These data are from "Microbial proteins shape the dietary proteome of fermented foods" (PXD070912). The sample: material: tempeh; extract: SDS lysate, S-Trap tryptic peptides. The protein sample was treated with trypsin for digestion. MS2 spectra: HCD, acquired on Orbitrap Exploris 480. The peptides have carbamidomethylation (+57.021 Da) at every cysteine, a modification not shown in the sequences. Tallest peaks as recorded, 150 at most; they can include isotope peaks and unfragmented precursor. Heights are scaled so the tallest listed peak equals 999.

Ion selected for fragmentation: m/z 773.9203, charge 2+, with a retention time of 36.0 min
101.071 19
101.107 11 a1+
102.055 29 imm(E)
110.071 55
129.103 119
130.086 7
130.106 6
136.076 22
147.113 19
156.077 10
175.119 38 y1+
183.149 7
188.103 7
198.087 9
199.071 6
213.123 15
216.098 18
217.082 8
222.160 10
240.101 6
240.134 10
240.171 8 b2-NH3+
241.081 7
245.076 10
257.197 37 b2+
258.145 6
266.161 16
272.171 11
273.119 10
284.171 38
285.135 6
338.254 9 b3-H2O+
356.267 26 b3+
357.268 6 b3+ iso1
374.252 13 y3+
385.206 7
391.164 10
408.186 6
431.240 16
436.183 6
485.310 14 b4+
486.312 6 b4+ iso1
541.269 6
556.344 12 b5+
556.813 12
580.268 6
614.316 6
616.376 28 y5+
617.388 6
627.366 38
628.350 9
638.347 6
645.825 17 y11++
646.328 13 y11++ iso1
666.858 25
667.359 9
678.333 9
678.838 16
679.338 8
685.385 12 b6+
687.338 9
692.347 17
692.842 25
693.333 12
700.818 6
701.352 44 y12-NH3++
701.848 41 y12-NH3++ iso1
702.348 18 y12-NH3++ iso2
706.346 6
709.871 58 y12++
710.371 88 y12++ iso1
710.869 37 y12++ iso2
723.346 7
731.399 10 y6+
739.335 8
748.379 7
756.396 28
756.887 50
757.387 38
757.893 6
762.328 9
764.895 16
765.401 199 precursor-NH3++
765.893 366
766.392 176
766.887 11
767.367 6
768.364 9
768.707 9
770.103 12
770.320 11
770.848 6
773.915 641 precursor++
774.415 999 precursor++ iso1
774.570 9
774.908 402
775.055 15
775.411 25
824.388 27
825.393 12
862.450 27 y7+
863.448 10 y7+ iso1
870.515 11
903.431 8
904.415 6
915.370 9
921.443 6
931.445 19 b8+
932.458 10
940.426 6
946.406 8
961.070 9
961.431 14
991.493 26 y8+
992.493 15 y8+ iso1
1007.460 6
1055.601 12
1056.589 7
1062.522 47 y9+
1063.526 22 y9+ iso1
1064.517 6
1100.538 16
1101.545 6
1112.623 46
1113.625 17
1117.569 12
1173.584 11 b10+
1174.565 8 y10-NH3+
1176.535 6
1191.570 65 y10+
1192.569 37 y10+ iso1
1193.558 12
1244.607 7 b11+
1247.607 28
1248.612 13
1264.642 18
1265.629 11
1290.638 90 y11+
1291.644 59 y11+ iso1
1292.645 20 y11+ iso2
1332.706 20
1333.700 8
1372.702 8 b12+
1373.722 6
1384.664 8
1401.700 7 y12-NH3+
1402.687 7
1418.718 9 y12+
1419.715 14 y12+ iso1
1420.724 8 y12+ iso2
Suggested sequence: KKVEAEMDLEAKR
Confidence: 0.99
Molecular formula: C65H115N19O22S | Error: +4.9 ppm | Bond coverage: 11 of 12 | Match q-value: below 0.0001 | Precursor neutral mass: 1545.826 Da